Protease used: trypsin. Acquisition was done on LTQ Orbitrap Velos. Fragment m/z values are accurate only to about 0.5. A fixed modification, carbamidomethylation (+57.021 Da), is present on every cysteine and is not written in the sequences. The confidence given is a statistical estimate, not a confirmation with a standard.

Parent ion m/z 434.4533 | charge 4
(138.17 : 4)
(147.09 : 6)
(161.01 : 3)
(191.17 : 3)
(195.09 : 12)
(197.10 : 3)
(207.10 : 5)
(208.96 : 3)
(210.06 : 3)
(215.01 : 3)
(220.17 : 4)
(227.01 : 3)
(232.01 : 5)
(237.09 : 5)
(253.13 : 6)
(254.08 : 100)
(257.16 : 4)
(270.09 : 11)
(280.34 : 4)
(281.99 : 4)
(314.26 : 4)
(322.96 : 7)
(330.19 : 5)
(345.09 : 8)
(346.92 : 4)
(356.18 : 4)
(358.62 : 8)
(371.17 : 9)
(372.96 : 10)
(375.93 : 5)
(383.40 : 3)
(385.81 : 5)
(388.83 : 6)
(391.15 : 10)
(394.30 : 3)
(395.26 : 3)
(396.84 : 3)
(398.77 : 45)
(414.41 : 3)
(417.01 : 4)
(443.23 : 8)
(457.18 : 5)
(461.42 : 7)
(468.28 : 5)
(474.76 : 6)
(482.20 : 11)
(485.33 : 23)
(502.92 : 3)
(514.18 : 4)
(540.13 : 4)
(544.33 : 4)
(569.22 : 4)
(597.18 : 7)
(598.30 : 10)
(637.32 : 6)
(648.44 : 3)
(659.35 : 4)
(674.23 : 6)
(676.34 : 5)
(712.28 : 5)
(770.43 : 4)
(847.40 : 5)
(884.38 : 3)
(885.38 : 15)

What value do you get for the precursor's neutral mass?
It comes to 1733.784 Da, via (m/z − 1.00728) × 4.

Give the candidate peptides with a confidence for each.
RPHAASDDDGDINSHK
How sure: high, 99%

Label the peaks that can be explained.
b2 = 254.08, y4 = 485.33, y8 = 885.38, b3 = 391.15, y5 = 598.30, y3 = 371.17, y8^2 = 443.23, y1 = 147.09, y12^2 = 637.32, b2-NH3 = 237.09, y7 = 770.43, b11^2 = 569.22

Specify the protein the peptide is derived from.
Uncharacterized protein (CGC21_18350, A0A3S7WQL0), residues 282 to 297 (other genes whose proteins hold it: 1).

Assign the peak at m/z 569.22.
m/z 569.22 = b11^2; the first 11 residues (RPHAASDDDGD), charge 2+.

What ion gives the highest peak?
At m/z 254.08 the ion is b2, which denotes the first 2 residues (RP), charge 1+.